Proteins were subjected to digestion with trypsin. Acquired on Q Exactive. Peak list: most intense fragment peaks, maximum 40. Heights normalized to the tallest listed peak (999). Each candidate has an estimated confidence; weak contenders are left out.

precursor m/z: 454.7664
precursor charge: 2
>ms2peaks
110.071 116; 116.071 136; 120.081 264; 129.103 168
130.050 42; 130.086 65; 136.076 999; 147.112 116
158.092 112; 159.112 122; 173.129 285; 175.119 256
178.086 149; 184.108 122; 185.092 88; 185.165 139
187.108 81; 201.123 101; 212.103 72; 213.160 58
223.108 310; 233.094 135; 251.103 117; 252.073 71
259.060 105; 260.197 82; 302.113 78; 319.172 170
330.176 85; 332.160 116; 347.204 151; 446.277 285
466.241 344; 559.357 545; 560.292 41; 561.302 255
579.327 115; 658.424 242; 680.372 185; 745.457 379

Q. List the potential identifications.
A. YSVLVTAR, probability 0.99

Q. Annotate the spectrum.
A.
mz,ion
175.12,y1
347.20,y3
446.28,y4
559.36,y5
658.42,y6
745.46,y7
251.10,b2
158.09,y1-NH3
330.18,y3-NH3
233.09,b2-H2O
332.16,b3-H2O
223.11,a2
159.11,int SV-CO
173.13,int VT-CO
185.17,int VL-CO
187.11,int SV
201.12,int VT
213.16,int VL
136.08,Y immonium

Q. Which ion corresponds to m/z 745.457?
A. The signal at m/z 745.457 corresponds to y7, namely the last 7 residues (SVLVTAR), charge 1+.

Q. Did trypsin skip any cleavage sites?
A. No missed cleavages.

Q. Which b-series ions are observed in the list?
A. b2.